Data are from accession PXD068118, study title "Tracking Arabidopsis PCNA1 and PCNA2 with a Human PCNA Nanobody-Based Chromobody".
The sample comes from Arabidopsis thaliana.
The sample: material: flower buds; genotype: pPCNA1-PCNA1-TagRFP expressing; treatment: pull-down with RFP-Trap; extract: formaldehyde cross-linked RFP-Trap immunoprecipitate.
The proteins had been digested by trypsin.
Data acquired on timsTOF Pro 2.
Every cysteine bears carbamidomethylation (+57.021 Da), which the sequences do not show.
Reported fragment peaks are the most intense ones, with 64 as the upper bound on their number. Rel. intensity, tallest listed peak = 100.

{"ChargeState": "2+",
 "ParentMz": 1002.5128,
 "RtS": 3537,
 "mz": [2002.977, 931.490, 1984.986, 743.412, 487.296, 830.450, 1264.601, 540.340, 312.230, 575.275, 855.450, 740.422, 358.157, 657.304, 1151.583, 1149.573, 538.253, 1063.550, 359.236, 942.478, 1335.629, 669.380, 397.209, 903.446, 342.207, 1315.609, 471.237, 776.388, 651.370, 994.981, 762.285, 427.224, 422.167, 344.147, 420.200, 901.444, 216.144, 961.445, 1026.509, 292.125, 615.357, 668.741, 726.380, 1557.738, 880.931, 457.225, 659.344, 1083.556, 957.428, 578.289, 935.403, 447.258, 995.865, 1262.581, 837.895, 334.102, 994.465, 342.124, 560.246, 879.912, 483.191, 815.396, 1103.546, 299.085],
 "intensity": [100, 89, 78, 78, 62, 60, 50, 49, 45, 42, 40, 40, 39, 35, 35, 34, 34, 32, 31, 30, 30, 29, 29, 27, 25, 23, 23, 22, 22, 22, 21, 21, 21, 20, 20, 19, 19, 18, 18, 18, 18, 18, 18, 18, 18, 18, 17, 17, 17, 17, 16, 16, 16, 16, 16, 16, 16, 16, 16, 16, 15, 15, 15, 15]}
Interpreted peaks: y3 (359.236), y4 (487.296), y5 (615.357), y7 (743.412), y8 (830.450), y9 (931.490), y11 (1149.573), y12 (1264.601), y13 (1335.629), y17^2 (903.446), b3 (312.230), b5 (540.340), b6 (669.380), b7 (740.422), b8 (855.450), b9 (942.478), y3-NH3 (342.207), y7-NH3 (726.380), y16-H2O^2 (837.895), b6-H2O (651.370)
First choice: VVILDEADSMTSGAQQALR
Est. probability: 99%
Formula: C83H142N24O31S
Precursor error: +5.8 ppm
Bonds covered: 13 of 18
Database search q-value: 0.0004
Taxon: Arabidopsis thaliana
Residues the ladder does not order: L4-D5, G13-A14, A17-R19